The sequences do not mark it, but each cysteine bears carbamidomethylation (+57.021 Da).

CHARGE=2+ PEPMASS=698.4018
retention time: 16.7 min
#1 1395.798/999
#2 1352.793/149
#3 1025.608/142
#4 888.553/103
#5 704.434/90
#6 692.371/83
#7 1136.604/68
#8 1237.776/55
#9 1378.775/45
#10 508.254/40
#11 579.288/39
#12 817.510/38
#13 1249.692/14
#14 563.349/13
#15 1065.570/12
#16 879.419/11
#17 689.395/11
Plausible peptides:
1. [+43.0058]-DLVHAIPLYAIK (prob. 75%)
2. something else (prob. 25%)
Assigned peaks:
508.25 b4
579.29 b5
689.40 parent-18^2
692.37 b6
704.43 y6
817.51 y7
888.55 y8
1025.61 y9
1065.57 b9
1136.60 b10
1237.78 y11
1249.69 b11
1395.80 parent

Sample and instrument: Species of origin: Escherichia coli. Sample conditions: material: affinity-purified GFP-mCherry reporter protein; extract: trypsin and chymotrypsin digest. Protease used: trypsin. Run on timsTOF Pro.